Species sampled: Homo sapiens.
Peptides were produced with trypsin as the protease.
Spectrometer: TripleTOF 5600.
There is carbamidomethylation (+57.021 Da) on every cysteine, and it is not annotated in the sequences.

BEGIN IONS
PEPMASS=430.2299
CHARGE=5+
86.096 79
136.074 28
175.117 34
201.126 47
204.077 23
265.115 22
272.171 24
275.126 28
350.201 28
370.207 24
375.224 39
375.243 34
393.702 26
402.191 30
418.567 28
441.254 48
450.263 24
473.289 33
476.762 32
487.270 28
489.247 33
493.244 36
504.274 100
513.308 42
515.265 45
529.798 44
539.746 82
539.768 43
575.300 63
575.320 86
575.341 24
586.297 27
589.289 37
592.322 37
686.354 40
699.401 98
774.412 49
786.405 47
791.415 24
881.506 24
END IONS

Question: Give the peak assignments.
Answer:
493.24 → y4
592.32 → y5
786.41 → y7
393.70 → y7(2+)
539.75 → y9(2+)
589.29 → y10(2+)
275.13 → b2
489.25 → b4
699.40 → b6
350.20 → b6(2+)
450.26 → b8(2+)
881.51 → b8-H2O
441.25 → b8-H2O(2+)
86.10 → Imm-L/I
136.07 → Imm-Y

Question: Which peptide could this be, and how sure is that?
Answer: HHITPLLSAVYEGHVSCVK [high, 90%]

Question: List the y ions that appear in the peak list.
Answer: y4, y5, y7, y9 and y10.

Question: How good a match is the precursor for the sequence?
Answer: The theoretical value, m/z 430.2271, yields a relative error of +6.4 ppm.